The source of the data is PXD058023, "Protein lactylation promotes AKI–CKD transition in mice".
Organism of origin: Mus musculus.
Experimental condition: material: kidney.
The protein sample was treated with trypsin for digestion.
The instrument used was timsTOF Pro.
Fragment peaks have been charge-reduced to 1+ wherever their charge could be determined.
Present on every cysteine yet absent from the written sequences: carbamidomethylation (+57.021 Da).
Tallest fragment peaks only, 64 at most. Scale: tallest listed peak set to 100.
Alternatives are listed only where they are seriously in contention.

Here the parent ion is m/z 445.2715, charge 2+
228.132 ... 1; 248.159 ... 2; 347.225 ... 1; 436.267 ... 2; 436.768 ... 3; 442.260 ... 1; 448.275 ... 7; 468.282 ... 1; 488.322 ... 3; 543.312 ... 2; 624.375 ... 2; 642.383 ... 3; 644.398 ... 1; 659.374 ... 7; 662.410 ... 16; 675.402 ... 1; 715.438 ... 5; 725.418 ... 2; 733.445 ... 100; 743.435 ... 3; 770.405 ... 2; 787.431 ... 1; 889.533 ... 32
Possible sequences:
#1 GVAK[+86.0368]TVTK (90%)
Chemical formula: C39H72N10O13
Calculated monoisotopic mass: 888.5280 Da
Share of listed intensity explained: 91%
Backbone bonds with an ion: 6 of 7
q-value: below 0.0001
Organism: Mus musculus
Neutral mass: 888.528 Da
Ions assigned: 228.13: b3; 248.16: y2; 347.23: y3; 436.27: prec-H2O++; 442.26: b4; 448.28: y4; 543.31: b5; 624.38: b6-H2O; 642.38: b6; 644.40: y5-H2O; 662.41: y5; 715.44: y6-H2O; 725.42: b7-H2O; 733.45: y6; 743.44: b7; 889.53: prec